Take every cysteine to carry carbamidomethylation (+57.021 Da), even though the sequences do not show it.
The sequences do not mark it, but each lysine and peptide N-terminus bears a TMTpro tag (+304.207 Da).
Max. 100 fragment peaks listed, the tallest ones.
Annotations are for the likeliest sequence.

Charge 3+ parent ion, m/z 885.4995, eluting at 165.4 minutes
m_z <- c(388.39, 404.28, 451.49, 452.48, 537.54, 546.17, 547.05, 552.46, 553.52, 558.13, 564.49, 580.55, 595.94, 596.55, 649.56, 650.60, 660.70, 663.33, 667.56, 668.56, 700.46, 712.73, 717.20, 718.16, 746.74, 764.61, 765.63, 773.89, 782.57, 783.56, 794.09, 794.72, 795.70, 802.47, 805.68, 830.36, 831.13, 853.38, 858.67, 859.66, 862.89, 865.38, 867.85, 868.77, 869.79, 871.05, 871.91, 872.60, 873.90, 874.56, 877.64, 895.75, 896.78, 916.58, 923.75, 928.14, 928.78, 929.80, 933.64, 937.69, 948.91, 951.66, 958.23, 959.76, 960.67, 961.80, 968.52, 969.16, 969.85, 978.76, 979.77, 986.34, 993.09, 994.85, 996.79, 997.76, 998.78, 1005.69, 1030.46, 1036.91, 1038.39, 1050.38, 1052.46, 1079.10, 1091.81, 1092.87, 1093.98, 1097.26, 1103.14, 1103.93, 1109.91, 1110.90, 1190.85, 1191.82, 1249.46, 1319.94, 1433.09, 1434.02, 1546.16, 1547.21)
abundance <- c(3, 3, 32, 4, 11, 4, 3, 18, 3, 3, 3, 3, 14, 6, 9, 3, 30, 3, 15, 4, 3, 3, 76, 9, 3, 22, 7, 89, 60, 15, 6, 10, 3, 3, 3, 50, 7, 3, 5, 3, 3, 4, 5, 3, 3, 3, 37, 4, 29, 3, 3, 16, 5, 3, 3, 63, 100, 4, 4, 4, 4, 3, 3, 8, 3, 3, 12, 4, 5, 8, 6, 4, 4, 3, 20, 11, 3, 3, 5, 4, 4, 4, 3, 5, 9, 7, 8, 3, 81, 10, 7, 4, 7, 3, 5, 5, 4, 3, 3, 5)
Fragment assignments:
451.49	y1
552.46	y2
667.56	y3
782.57	y4
895.75	y5
996.79	y6
1109.91	y7
805.68	b5
933.64	b6
1190.85	b9
595.94	b9++
1319.94	b10
660.70	b10++
717.20	b11++
773.89	b12++
830.36	b13++
649.56	y3-H2O
877.64	y5-H2O
871.91	b14-H2O++
928.14	b15-H2O++
1093.98	b18-H2O++
764.61	y4-H2O or b12-H2O++
1091.81	b8 or y7-H2O
452.48	y1 isotope
553.52	y2 isotope
783.56	y4 isotope
896.78	y5 isotope
997.76	y6 isotope
1110.90	y7 isotope
1191.82	b9 isotope
Likeliest peptide: LSDNAQSAVEILLTIDDTK (0.99)
PTMs: only the fixed ones
Molecular formula: C103[13C]14H198N24[15N]4O40
Theoretical neutral mass: 2653.4671 Da
Error: +3.6 ppm
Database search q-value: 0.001
Organism: Homo sapiens
Observed mass: 2653.477 Da
Residues the ladder does not order: L1-A5, S7-V9

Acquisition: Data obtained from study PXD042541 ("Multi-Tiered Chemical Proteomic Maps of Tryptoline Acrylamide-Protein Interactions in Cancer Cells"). Taxonomy: Homo sapiens. The protein sample was treated with trypsin for digestion. Method used for fragmentation: CID. Low-resolution MS/MS; allow 0.5 m/z on fragment masses.